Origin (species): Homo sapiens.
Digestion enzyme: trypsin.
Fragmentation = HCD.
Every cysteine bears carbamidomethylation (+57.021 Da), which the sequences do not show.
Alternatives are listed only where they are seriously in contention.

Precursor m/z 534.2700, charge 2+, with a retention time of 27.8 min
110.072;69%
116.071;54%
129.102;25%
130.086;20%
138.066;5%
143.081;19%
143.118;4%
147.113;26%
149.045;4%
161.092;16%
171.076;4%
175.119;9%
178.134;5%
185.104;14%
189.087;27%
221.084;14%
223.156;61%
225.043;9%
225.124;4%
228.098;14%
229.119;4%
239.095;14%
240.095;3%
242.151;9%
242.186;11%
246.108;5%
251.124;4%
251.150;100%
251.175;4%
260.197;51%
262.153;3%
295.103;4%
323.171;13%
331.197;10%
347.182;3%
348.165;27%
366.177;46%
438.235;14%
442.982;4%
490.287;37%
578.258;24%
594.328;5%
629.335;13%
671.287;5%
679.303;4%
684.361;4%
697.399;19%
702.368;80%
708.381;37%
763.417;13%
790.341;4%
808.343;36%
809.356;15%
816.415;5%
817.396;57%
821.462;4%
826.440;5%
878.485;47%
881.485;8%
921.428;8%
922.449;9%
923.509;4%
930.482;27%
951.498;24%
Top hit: HLN[Deamidated]PDTELK (confidence 99%)
Modified residues: deamidation on N3 | Monoisotopic mass: 1066.5295 Da | Error: -3.8 ppm | Matched intensity: 59% | Bond coverage: 7 of 8 | Neutral mass: 1066.525 Da | Order not fixed by the main ion series: P4-D5
Matched peaks: b2 (251.150) | y6 (702.368) | immonium H (110.072) | a2 (223.156) | y7 (817.396) | y2 (260.197) | b3 (366.177) | y4 (490.287) | b7 (808.343) | b3-H2O (348.165) | y8 (930.482) | y1 (147.113) | y1-H2O (129.102) | b5 (578.258) | y1-NH3 (130.086) | y2-H2O (242.186) | b8 (921.428) | y6-H2O (684.361) | b7-H2O (790.341) | LN[Deamidated] internal (229.119) | b6 (679.303)